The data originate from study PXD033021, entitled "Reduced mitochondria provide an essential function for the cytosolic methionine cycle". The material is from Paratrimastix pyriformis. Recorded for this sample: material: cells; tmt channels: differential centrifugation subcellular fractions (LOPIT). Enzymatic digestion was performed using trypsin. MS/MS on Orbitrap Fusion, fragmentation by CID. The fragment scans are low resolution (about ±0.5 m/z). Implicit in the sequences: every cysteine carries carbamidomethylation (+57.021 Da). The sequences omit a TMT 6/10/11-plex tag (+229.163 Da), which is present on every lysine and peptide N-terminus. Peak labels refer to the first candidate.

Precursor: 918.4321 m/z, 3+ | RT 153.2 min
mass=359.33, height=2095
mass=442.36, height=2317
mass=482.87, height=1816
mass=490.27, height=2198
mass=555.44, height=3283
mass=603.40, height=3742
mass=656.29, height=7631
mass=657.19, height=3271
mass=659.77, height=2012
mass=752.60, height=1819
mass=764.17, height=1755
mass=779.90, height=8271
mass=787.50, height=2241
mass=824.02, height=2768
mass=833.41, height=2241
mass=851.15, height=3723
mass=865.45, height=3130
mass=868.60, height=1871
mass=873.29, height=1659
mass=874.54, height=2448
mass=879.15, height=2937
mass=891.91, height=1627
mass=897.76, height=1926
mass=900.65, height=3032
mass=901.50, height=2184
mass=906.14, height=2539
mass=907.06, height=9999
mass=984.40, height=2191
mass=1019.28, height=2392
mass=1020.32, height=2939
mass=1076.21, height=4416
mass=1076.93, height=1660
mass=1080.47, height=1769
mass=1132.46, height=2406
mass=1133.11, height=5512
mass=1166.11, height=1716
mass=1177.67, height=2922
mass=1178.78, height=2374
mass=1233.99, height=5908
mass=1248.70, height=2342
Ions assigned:
y3+ 359.33
y4+ 490.27
y5+ 603.40
y7+ 787.50
y10+ 1177.67
y11+ 1248.70
b18++ 1076.21
b19++ 1132.46
b21++ 1233.99
b6-H2O+ 833.41
b13-H2O++ 779.90
y10+ M+1 1178.78
Plausible peptides:
* DFSNASMYDGSTACTEAILMALR (prob. 0.90)
Modified residues: only the fixed ones
Molecular formula: C113[13C]4H186N29[15N]O40S3
Calculated monoisotopic mass: 2752.2709 Da
Cleavages seen: 7 of 22
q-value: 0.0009
Termini: one end was not made by the enzyme
Stretches of unproven order: D1-T12, C14-E16, A17-I18, L22-R23